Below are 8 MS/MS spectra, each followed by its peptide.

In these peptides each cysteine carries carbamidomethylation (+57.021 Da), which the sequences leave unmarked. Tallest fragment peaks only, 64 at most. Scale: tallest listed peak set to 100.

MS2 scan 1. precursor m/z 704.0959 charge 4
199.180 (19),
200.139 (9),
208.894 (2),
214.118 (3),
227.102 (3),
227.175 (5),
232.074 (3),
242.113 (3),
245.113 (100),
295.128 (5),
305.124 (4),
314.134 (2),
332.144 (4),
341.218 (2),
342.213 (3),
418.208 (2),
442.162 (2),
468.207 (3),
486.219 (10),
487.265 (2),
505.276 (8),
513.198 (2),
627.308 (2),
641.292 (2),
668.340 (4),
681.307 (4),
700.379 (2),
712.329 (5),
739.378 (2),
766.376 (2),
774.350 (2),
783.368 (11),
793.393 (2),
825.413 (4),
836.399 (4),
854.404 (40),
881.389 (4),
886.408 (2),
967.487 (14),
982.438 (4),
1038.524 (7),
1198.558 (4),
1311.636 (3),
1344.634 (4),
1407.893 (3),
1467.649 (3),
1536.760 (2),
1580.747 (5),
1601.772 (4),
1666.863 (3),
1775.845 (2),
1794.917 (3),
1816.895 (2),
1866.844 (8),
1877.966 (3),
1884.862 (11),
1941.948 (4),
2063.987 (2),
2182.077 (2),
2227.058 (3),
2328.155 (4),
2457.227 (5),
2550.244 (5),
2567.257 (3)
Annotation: 245.113 = y2; 854.404 = b8; 967.487 = b9; 783.368 = b7; 486.219 = y5; 200.139 = AK internal; 505.276 = b5; 1038.524 = b10; 2550.244 = b23-18; 825.413 = b15-17^2+; 668.340 = b6; 1198.558 = b11; 836.399 = b8-18; 1941.948 = b17; 332.144 = y3; 342.213 = b4; 214.118 = b3; 242.113 = PGS internal; 227.102 = y2-18; 1666.863 = b15; 1311.636 = b12; 232.074 = AC internal; 1794.917 = b16; 468.207 = y5-18; 1877.966 = b17-64; 487.265 = b5-18; 1536.760 = b14-17; 513.198 = YYDA internal; 314.134 = y3-18; 2182.077 = b19-17; 442.162 = YYD internal
Rank 1: AAAKYYDAIACLKNLQM[Oxidation]KEQPGSPE at M+1
Confidence: high
Chemical formula: C122H194N32O40S2
Share of listed intensity explained: 67%
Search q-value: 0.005
Residues the ladder does not order: K13-L15, K18-Q20, P21-G22, P24-E25

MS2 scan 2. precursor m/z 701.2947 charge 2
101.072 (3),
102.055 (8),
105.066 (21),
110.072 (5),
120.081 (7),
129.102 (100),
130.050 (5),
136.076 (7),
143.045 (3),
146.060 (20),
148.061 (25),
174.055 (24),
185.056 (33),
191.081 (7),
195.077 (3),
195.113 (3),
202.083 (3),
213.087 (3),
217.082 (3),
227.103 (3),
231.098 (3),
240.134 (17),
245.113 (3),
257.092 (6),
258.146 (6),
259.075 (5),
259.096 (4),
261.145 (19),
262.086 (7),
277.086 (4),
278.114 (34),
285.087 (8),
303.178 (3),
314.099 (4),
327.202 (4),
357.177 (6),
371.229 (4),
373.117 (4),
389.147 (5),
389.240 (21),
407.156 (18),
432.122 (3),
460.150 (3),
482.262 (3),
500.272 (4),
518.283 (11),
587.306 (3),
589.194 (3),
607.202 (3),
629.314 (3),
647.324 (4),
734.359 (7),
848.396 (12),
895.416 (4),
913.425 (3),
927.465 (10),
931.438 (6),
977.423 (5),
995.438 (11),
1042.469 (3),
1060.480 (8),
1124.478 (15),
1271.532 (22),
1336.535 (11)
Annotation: 278.114 = b2; 148.061 = y1; 389.240 = y3; 261.145 = y2; 407.156 = b3; 1124.478 = y9; 848.396 = y7; 518.283 = y4; 995.438 = y8; 1060.480 = y9-64; 102.055 = immonium E; 734.359 = y6; 931.438 = y8-64; 130.050 = y1-18; 389.147 = b3-18; 977.423 = y8-18; 371.229 = y3-18; 647.324 = y5; 500.272 = y4-18; 629.314 = y5-18
Rank 1: SW[Trp->Kynurenin]EM[Oxidation]NSEEKLE
Confidence: fairly high
Chemical formula: C57H88N14O25S
Share of listed intensity explained: 36%
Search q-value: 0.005
Residues the ladder does not order: S1-W2

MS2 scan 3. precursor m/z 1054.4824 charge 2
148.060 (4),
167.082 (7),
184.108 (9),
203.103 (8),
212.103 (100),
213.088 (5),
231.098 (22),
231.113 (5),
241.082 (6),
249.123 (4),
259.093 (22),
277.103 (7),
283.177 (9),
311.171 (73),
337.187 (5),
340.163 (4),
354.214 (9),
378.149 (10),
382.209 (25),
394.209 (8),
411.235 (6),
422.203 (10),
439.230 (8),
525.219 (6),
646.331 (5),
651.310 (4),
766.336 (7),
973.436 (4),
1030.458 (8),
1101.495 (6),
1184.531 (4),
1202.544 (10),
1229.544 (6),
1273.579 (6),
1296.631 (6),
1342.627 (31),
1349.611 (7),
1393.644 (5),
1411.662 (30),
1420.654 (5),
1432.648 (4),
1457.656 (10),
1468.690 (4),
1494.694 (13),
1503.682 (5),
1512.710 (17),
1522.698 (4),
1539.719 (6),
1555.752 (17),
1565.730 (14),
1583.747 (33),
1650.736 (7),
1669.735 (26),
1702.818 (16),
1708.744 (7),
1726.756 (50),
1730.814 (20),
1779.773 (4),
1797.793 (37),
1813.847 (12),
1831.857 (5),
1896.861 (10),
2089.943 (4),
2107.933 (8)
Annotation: 212.103 = b2; 311.171 = b3; 1726.756 = y15; 1797.793 = y16; 1583.747 = b15; 1342.627 = y11; 1411.662 = b13; 1669.735 = y14; 382.209 = b4; 231.098 = TE internal; 259.093 = y2-18; 1730.814 = b16; 1555.752 = a15; 1512.710 = b14; 1702.818 = a16; 1565.730 = b15-18; 1494.694 = b14-18; 1813.847 = b17-18; 378.149 = y3; 422.203 = b5-17; 1896.861 = y17; 1457.656 = y12; 283.177 = a3; 184.108 = a2; 354.214 = a4; 439.230 = b5; 203.103 = TE-28 internal; 1708.744 = y15-18; 766.336 = b8; 277.103 = y2; 1296.631 = b12; 525.219 = y4; 1229.544 = y10; 411.235 = a5; 1831.857 = b17; 1393.644 = b13-18; 231.113 = FT-18 internal; 213.088 = PD internal; 249.123 = FT internal; 651.310 = b7; 148.060 = y1; 1779.773 = y16-18
Rank 1: PNVAGPDDIRNFDTAFTEE
Confidence: high
Chemical formula: C91H134N24O34
Share of listed intensity explained: 85%
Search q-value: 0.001
Residues the ladder does not order: P1-N2, P6-D7, R10-F12

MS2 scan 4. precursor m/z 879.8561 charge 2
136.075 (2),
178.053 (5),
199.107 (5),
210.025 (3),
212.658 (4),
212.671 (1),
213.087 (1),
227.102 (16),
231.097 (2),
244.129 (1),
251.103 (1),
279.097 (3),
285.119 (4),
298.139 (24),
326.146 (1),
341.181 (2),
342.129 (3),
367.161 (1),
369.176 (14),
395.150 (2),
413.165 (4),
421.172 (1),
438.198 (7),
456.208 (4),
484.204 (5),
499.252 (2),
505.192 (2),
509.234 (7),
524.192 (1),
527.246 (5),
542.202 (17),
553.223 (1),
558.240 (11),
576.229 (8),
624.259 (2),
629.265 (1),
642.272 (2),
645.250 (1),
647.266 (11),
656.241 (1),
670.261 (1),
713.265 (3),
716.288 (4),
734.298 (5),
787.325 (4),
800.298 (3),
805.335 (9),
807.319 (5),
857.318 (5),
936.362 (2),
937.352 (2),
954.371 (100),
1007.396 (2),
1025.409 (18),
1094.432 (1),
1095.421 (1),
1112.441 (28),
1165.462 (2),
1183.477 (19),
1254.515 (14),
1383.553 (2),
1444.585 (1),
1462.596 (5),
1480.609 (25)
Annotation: 954.371 = y9; 1112.441 = y11; 1480.609 = y15; 298.139 = PEA internal; 1183.477 = y12; 1025.409 = y10; 542.202 = y4; 227.102 = PE internal; 369.176 = PEAA internal; 1254.515 = y13; 647.266 = b6; 805.335 = b8; 576.229 = b5; 857.318 = y8; 734.298 = b7; 199.107 = PE-28 internal; 1462.596 = y15-18; 527.246 = PEAASA internal; 787.325 = b8-18; 716.288 = b7-18; 285.119 = y2; 413.165 = DPEA internal; 456.208 = PEAAS internal; 713.265 = y6; 342.129 = DPE internal; 279.097 = b2; 800.298 = y7; 505.192 = b4; 937.352 = y9-17; 1165.462 = y12-18; 936.362 = y9-18; 1383.553 = y14; 1007.396 = y10-18; 136.075 = immonium Y; 395.150 = PCH internal; 656.241 = y5; 1094.432 = y11-18; 251.103 = a2; 213.087 = DP internal; 1095.421 = y11-17; 524.192 = y4-18
Rank 1: YDPEAASAPGSGNPCHE
Confidence: high
Chemical formula: C72H103N21O29S
Share of listed intensity explained: 85%
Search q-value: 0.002
Residues the ladder does not order: Y1-D2, P14-C15, H16-E17

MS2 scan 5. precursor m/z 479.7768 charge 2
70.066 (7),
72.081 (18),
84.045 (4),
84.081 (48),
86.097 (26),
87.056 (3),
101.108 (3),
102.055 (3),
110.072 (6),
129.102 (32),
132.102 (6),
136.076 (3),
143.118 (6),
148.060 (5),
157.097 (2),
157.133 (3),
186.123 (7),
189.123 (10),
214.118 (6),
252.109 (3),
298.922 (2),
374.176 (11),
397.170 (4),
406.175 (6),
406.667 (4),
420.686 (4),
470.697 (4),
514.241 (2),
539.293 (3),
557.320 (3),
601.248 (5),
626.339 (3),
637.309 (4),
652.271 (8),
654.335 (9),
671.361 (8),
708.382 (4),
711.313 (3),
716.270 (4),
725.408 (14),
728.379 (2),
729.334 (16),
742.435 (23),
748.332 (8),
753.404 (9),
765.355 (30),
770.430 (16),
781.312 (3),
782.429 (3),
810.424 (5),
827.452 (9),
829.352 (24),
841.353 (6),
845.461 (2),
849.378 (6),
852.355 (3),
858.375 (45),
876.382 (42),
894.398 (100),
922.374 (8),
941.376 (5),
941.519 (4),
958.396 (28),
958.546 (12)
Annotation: 84.081 = immonium K-17; 86.097 = immonium L/I; 742.435 = a6; 72.081 = immonium V; 770.430 = b6; 958.546 = precursor; 189.123 = y2; 654.335 = b5-17; 753.404 = b6-17; 827.452 = b7; 671.361 = b5; 110.072 = immonium H; 132.102 = y1; 810.424 = b7-17; 87.056 = immonium N; 136.076 = immonium Y; 101.108 = a1; 539.293 = y5; 557.320 = b4
Rank 1: KKYHNVGL
Confidence: fairly high
Chemical formula: C44H71N13O11
Share of listed intensity explained: 31%
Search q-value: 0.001
Residues the ladder does not order: K1-Y3

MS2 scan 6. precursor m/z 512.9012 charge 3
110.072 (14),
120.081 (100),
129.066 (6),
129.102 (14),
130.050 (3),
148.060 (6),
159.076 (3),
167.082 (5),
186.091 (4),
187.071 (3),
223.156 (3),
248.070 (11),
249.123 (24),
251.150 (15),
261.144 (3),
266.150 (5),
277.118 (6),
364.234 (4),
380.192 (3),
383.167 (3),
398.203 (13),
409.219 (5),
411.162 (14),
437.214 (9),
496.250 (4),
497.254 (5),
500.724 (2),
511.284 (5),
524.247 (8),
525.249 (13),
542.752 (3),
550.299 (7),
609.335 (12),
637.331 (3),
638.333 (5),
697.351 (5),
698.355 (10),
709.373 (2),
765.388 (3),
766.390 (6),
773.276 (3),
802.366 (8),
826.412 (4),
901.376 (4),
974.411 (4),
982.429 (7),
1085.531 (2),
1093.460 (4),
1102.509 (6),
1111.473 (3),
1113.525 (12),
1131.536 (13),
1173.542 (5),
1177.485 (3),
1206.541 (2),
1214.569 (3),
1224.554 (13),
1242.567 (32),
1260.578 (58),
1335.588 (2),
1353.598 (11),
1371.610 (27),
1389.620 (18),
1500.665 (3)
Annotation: 120.081 = immonium F; 1260.578 = y11; 1242.567 = y11-18; 249.123 = a2; 802.366 = y6; 1102.509 = y9; 148.060 = y1; 277.118 = b2; 1173.542 = y10; 974.411 = y8; 261.144 = y2; 159.076 = SA internal; 1177.485 = b10; 542.752 = y9-18^2+; 130.050 = y1-18
Rank 1: FESAKGDFEKVLE plus a calcium ion in place of two protons (+37.947 Da), site not determined
Confidence: fairly high

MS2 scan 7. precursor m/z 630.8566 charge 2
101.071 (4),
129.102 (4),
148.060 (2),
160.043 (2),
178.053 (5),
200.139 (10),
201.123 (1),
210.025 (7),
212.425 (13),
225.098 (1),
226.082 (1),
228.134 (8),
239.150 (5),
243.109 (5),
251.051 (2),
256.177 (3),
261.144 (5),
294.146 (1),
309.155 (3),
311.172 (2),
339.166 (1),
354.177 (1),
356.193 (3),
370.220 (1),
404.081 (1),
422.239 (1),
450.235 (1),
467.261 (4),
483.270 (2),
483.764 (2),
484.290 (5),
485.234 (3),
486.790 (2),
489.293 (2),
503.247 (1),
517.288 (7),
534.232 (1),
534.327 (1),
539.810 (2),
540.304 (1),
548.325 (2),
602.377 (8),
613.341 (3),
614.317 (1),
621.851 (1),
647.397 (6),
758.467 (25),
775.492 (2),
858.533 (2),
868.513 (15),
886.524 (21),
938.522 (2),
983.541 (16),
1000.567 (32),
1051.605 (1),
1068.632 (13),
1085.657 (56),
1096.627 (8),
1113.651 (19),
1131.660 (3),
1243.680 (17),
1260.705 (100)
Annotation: 1260.705 = precursor; 1085.657 = a9; 1000.567 = b8; 758.467 = b6; 886.524 = b7; 1113.651 = b9; 983.541 = b8-17; 868.513 = b7-18; 1096.627 = b9-17; 517.288 = b4; 484.290 = LKQN internal; 261.144 = y2; 239.150 = b2-17; 101.071 = immonium Q; 356.193 = QNI internal; 485.234 = y4-18; 256.177 = b2; 613.341 = b5-17; 148.060 = y1; 548.325 = b9-18^2+; 489.293 = a4; 858.533 = a7; 370.220 = b3; 614.317 = y5-17; 503.247 = y4; 621.851 = precursor-18^2+
Rank 1: VRNFLKQNIE
Confidence: high
Chemical formula: C56H93N17O16
Share of listed intensity explained: 71%
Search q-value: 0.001
Residues the ladder does not order: V1-R2, L5-K6

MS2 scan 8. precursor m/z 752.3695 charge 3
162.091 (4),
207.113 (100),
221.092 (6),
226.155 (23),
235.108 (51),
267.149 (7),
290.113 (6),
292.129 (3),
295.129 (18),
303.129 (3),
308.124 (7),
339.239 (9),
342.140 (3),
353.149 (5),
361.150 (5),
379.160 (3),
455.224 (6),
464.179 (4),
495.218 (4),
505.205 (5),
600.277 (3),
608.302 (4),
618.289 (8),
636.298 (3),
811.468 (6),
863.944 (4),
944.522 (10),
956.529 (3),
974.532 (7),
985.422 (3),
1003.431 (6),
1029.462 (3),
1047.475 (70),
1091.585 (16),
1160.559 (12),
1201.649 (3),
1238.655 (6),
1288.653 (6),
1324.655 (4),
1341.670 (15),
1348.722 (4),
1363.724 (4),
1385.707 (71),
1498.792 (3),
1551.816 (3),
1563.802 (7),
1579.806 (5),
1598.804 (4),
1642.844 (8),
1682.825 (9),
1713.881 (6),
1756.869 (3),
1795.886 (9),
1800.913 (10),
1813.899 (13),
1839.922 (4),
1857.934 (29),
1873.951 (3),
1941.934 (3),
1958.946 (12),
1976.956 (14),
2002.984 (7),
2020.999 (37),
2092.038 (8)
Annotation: 207.113 = a2; 1385.707 = y12; 1047.475 = y9; 235.108 = b2; 2020.999 = y19; 1857.934 = y18; 226.155 = PK internal; 1160.559 = y10; 1800.913 = y17; 339.239 = LPK internal; 1642.844 = y15; 2092.038 = y20; 2002.984 = y19-18; 308.124 = YGS internal; 221.092 = YG internal; 1288.653 = y11; 1713.881 = y16; 290.113 = YGS-18 internal; 1839.922 = y18-18; 464.179 = y3; 379.160 = AYGS internal; 292.129 = AYG internal; 1498.792 = y13; 303.129 = SAGS internal; 1029.462 = y9-18
Rank 1: YAYGSAGSLPKIPSNATLFFE + a sodium ion in place of a proton (+21.982 Da) (site open)
Confidence: fairly high

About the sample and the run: The sample originates from Homo sapiens. The study maps phosphorylation sites on recombinant human Sgk3 kinase purified from two expression hosts, insect Sf9 cells and human HEK 293T cells, to check stimulation loop, turn motif and hydrophobic motif phosphorylation. Each purified protein was digested with GluC and analysed by LC-MS/MS. Affinity- and ion-exchange-purified Sgk3 was reduced, alkylated with iodoacetamide, digested with GluC in urea/ammonium bicarbonate, and desalted on C18 stagetips. Nano-LC on a C18 column with a 60 min gradient, then data-dependent HCD on a Q Exactive HF or HF-X. The sample was digested using Glu-C. Charge deconvolution was applied to those fragments whose charge was readable.